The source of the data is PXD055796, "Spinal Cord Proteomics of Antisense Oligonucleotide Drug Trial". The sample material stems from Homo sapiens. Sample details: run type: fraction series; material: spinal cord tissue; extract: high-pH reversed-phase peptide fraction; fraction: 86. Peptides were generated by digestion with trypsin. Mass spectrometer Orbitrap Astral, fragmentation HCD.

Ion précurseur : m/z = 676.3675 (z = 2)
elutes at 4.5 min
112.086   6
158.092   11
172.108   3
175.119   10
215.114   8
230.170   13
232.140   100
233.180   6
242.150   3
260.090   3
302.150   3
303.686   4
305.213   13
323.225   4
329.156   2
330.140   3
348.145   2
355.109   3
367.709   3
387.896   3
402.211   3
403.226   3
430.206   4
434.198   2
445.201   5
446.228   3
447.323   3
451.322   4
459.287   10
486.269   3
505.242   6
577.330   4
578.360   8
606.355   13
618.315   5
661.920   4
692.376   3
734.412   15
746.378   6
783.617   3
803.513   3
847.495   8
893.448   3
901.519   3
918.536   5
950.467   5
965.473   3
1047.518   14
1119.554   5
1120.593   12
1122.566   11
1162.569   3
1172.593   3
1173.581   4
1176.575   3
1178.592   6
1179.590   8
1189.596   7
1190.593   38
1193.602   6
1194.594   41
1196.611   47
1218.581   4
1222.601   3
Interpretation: (+304.21)-PGFQLASDGR (confidence 99%)
Chemical formula: C53[13C]7H95N15[15N]2O18
Precursor error: -0.9 ppm
Protein: Fibrillin-1 (FBN1, P35555)
Species: Homo sapiens
Residues whose order the peaks leave open: S7-D8
Peak labels:
112.09  imm R-NH3
158.09  y1-NH3
175.12  y1
215.11  y2-NH3
232.14  y2
242.15  internal QL
260.09  internal SDG
305.21  cleaved tag
329.16  y3-H2O
330.14  y3-NH3
434.20  y4
459.29  b2
578.36  a3
606.36  b3
618.32  y6
734.41  b4
746.38  y7
847.50  b5
893.45  y8
918.54  b6
950.47  y9
1120.59  b8